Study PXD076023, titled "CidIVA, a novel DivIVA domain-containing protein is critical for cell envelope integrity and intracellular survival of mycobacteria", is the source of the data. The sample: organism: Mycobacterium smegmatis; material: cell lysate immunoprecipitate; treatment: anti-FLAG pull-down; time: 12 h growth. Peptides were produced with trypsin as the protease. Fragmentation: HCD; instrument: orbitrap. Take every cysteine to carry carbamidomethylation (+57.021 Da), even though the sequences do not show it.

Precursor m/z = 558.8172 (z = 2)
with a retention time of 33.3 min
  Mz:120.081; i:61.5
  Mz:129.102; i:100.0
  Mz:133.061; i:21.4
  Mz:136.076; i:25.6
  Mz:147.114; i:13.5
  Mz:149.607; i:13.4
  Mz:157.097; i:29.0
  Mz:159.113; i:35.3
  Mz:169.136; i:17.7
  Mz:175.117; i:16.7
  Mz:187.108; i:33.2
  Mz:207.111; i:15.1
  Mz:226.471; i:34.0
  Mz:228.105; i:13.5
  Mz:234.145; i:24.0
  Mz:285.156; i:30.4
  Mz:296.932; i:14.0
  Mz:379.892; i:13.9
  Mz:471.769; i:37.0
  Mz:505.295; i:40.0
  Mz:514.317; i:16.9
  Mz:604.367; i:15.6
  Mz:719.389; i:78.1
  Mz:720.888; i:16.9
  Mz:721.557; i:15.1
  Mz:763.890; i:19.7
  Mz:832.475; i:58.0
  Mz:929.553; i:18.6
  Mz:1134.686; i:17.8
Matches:
- GVQIDVTGLSK 99%
Modified residues: none
Molecular formula: C48H85N13O17
Calculated monoisotopic mass: 1115.6186 Da
Precursor error: +1.1 ppm
Stretches of unproven order: G1-V2, T7-L9
Peak assignments: a2 = 129.10; y1 = 147.11; b2 = 157.10; y2 = 234.15; b3 = 285.16; y9-18^2+ = 471.77; y5 = 505.30; y6 = 604.37; y7 = 719.39; y8 = 832.48